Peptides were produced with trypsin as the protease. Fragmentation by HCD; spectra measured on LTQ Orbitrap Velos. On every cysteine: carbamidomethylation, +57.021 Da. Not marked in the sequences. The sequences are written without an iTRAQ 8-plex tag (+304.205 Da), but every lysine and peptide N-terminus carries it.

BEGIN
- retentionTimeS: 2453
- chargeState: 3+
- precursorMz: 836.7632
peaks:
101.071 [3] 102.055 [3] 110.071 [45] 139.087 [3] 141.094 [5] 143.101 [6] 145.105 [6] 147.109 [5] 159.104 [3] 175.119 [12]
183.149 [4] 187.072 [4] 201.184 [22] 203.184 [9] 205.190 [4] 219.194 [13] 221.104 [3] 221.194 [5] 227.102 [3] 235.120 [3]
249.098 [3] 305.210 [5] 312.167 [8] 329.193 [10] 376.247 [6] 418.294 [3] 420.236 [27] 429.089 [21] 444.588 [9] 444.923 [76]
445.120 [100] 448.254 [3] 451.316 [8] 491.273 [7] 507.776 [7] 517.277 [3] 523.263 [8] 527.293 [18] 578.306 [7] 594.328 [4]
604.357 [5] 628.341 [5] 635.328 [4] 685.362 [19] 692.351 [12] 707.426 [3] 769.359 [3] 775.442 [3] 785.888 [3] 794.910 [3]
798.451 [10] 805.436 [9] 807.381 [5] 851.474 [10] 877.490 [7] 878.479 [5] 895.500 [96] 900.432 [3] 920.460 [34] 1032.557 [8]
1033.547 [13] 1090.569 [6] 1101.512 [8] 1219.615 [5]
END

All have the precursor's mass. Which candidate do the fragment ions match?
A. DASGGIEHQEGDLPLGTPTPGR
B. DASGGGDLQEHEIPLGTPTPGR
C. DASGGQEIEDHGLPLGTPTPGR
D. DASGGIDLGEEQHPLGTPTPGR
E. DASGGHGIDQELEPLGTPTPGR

D

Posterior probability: 90%
Peak identities: 101.071 -> immonium Q, 102.055 -> immonium E, 110.071 -> immonium H, 175.119 -> y1, 187.072 -> int. GE, 235.120 -> int. HP, 305.210 -> intact tag, 312.167 -> y3-17, 329.193 -> y3, 420.236 -> b1, 448.254 -> y9^2, 491.273 -> b2, 507.776 -> y10-18^2, 527.293 -> y5, 578.306 -> b3, 628.341 -> y6, 635.328 -> b4, 685.362 -> y7, 692.351 -> b5, 794.910 -> y15^2, 798.451 -> y8, 805.436 -> b6, 807.381 -> b13^2, 877.490 -> y9-18, 878.479 -> y9-17, 895.500 -> y9, 920.460 -> b7, 1032.557 -> y10, 1033.547 -> b8, 1090.569 -> b9, 1219.615 -> b10